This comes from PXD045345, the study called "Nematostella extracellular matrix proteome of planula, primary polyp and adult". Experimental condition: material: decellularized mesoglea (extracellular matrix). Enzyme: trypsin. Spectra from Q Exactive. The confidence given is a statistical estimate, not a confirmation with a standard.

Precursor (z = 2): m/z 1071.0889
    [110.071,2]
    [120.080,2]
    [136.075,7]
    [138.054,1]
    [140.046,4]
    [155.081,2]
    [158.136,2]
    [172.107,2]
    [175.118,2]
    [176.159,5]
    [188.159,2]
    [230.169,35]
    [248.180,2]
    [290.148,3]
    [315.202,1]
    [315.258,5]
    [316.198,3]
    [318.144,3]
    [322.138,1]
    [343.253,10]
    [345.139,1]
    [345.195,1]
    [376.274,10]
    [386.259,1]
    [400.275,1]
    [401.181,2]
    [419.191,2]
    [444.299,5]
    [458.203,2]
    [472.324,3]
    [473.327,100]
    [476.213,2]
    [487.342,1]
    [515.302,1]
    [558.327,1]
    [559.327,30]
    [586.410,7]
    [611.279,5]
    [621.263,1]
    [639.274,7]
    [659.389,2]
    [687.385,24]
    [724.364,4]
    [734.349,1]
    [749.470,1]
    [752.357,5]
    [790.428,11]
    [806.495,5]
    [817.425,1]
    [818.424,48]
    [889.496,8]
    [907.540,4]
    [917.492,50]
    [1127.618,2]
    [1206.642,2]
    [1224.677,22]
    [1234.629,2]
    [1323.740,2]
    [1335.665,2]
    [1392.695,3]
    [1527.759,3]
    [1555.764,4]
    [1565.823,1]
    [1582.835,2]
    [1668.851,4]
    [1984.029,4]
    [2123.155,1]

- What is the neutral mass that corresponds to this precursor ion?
  2140.163 Da, the result of (m/z minus 1.00728) times 2.

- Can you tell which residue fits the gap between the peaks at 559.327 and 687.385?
  The step is 128.058; glutamine (Q) has residue mass 128.059 and matches it.

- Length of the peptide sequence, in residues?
  It contains 15 residues.

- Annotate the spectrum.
    376.274 y1+
  473.327 y2+
  586.410 y3+
  749.470 y4+
  806.495 y5+
  907.540 y6+
  1127.618 y8+
  1224.677 y9+
  1323.740 y10+
  1582.835 y12+
  343.253 b1+
  444.299 b2+
  559.327 b3+
  687.385 b4+
  818.424 b5+
  917.492 b6+
  1234.629 b9+
  1335.665 b10+
  1392.695 b11+
  1555.764 b12+
  1668.851 b13+
  1565.823 y12-NH3+
  315.258 a1+
  659.389 a4+
  790.428 a5+
  889.496 a6+
  1206.642 a9+
  1527.759 a12+
  155.081 internal PG
  318.144 internal PGY
  322.138 internal GYT
  345.139 internal TDQ
  419.191 internal PGYT
  476.213 internal PGYTG
  639.274 internal PGYTGY
  136.075 imm Y
  230.169 whole tag

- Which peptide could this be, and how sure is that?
  (+229.16)-LTDQMVPGYTGYIPK(+229.16)
Estimated probability: 99%
Lower-ranked matches: none

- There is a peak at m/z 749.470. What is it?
  m/z 749.470 is due to y4+, that is, the last 4 residues (YIPK), charge 1+.